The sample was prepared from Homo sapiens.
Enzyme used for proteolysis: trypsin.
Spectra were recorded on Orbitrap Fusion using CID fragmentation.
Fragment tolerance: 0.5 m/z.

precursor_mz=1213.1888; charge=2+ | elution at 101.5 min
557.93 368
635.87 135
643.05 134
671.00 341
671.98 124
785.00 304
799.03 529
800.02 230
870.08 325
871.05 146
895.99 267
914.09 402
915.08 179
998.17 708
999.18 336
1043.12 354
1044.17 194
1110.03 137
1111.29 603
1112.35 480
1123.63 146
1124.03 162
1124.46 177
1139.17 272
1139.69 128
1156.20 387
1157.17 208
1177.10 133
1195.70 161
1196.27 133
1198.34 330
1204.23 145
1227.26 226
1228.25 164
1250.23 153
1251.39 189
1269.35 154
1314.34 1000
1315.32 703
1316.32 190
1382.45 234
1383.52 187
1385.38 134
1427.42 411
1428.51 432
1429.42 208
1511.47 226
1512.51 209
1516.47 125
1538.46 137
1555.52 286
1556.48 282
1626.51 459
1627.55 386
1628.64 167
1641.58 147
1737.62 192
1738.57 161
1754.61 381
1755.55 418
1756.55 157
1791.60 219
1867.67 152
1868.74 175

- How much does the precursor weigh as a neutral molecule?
  Evaluating 2 × (m/z − 1.00728) gives 2424.363 Da.

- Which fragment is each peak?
  b3 at 557.93, a4 at 643.05, b4 at 671.00, b4 isotope at 671.98, y6 at 785.00, b5 at 799.03, b5 isotope at 800.02, b6 at 870.08, b6 isotope at 871.05, y7 at 914.09, y7 isotope at 915.08, b7 at 998.17, b7 isotope at 999.18, y8 at 1043.12, y8 isotope at 1044.17, b8 at 1111.29, b8 isotope at 1112.35, y9-17 at 1139.17, y9 at 1156.20, y9 isotope at 1157.17, b9 at 1198.34, y10 at 1227.26, y10 isotope at 1228.25, b10-18 at 1251.39, b10 at 1269.35, y11 at 1314.34, y11 isotope at 1315.32, b11 at 1382.45, b11 isotope at 1383.52, y12 at 1427.42, y12 isotope at 1428.51, b12 at 1511.47, b12 isotope at 1512.51, y13-17 at 1538.46, y13 at 1555.52, y13 isotope at 1556.48, y14 at 1626.51, y14 isotope at 1627.55, y15-17 at 1737.62, y15-17 isotope at 1738.57, y15 at 1754.61, y15 isotope at 1755.55, y16 at 1867.67, y16 isotope at 1868.74

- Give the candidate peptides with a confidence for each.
  1. (+229.16)-LSQIQAQISALEEQLQQIR (0.99)

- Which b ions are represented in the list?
  b3, b4, b5, b6, b7, b8, b9, b10, b11 and b12.

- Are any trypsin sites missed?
  No.

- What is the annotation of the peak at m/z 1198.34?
  The peak at m/z 1198.34 comes from b9, that is, the first 9 residues (LSQIQAQIS), charge 1+.